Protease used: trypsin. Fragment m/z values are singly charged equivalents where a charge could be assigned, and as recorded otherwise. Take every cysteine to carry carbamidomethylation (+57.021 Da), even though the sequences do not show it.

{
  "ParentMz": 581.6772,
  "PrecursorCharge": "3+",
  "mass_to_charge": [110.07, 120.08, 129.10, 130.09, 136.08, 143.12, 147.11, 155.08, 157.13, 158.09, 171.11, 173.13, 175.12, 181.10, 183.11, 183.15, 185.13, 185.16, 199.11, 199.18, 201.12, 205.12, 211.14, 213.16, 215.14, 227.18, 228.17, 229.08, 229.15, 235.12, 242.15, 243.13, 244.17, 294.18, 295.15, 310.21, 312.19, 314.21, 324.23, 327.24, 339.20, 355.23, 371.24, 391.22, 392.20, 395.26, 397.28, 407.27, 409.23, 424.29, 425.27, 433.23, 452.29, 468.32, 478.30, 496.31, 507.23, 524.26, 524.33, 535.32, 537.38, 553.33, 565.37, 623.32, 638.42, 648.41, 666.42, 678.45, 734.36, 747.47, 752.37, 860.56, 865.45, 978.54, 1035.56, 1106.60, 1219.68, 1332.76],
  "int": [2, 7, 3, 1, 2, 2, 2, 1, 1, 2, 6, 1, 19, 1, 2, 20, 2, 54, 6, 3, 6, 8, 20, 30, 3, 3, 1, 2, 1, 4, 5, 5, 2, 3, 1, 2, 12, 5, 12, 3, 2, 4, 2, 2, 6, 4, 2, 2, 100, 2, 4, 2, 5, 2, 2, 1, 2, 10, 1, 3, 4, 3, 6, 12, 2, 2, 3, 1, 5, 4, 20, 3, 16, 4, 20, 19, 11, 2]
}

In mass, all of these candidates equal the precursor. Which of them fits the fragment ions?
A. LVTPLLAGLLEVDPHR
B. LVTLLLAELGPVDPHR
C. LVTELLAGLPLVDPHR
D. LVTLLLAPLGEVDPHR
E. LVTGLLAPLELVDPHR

A
Matched b and y ions stand at 15 for A, 7 for B, 7 for C, 8 for D and 10 for E.

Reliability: confident
Labelled peaks: [(175.12, "y1"), (409.23, "y3"), (205.12, "y3(2+)"), (524.26, "y4"), (623.32, "y5"), (752.37, "y6"), (865.45, "y7"), (433.23, "y7(2+)"), (978.54, "y8"), (1035.56, "y9"), (1106.60, "y10"), (1219.68, "y11"), (1332.76, "y12"), (213.16, "b2"), (314.21, "b3"), (158.09, "y1-17"), (295.15, "y2-17"), (391.22, "y3-18"), (392.20, "y3-17"), (507.23, "y4-17"), (734.36, "y6-18"), (747.47, "b8-18"), (860.56, "b9-18"), (185.16, "a2"), (143.12, "int GL-28"), (171.11, "int GL"), (173.13, "int VT-28"), (181.10, "int TP-18"), (183.11, "int VT-18"), (183.15, "int PL-28"), (199.11, "int TP"), (199.18, "int LL-28"), (201.12, "int VT"), (211.14, "int PL"), (215.14, "int LE-28"), (227.18, "int LL"), (235.12, "int PH"), (242.15, "int LAG"), (243.13, "int LE"), (294.18, "int TPL-18"), (312.19, "int TPL"), (324.23, "int PLL"), (355.23, "int LLAG"), (395.26, "int PLLA"), (425.27, "int TPLL"), (452.29, "int PLLAG"), (565.37, "int PLLAGL"), (110.07, "immonium H")]